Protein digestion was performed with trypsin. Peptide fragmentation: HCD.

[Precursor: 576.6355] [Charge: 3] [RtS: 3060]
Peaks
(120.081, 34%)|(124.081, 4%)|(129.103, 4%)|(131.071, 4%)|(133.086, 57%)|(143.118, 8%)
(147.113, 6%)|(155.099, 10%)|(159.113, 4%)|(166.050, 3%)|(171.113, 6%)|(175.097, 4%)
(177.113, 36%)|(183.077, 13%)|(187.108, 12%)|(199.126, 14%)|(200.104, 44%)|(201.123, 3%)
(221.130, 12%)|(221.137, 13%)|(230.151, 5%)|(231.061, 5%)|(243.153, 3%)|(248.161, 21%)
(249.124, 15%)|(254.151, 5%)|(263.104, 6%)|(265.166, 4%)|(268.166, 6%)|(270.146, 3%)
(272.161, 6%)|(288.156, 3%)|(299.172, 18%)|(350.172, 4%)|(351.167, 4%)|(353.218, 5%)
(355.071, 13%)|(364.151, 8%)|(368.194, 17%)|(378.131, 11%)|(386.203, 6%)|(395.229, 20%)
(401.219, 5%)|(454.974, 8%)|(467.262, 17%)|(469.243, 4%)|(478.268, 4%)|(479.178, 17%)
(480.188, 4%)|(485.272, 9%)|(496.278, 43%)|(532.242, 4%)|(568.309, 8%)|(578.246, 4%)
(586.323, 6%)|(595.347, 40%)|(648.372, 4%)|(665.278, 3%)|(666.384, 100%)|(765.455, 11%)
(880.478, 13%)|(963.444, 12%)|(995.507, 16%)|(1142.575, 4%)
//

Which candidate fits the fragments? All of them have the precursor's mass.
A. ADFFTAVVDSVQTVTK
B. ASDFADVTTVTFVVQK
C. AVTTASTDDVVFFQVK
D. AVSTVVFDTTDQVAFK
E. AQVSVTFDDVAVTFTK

E. Matched b and y ions: 2 for A, 1 for B, 3 for C, 2 for D and 16 for E.

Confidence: 0.99
Fragment assignments: 666.384 y6, 200.104 b2, 496.278 y4, 595.347 y5, 120.081 immonium F, 248.161 y2, 395.229 y3, 299.172 b3, 467.262 b5-H2O, 368.194 b4-H2O, 479.178 internal-TFDD, 995.507 y9, 249.124 internal-TF, 880.478 y8, 183.077 b2-NH3, 187.108 internal-VS, 221.130 internal-TF-CO, 963.444 b9, 765.455 y7, 378.131 internal-FDD, 485.272 b5, 568.309 b6-H2O, 364.151 internal-TFD, 143.118 internal-VA-CO, 586.323 b6, 263.104 internal-FD, 171.113 internal-VA, 272.161 internal-AVT, 147.113 y1, 386.203 b4, 254.151 internal-AVT-H2O, 230.151 y2-H2O, 231.061 internal-DD, 159.113 internal-VS-CO, 1142.575 y10, 648.372 y6-H2O, 478.268 y4-H2O, 350.172 internal-TFT, 129.103 y1-H2O, 201.123 internal-VT, 288.156 internal-SVT, 270.146 internal-SVT-H2O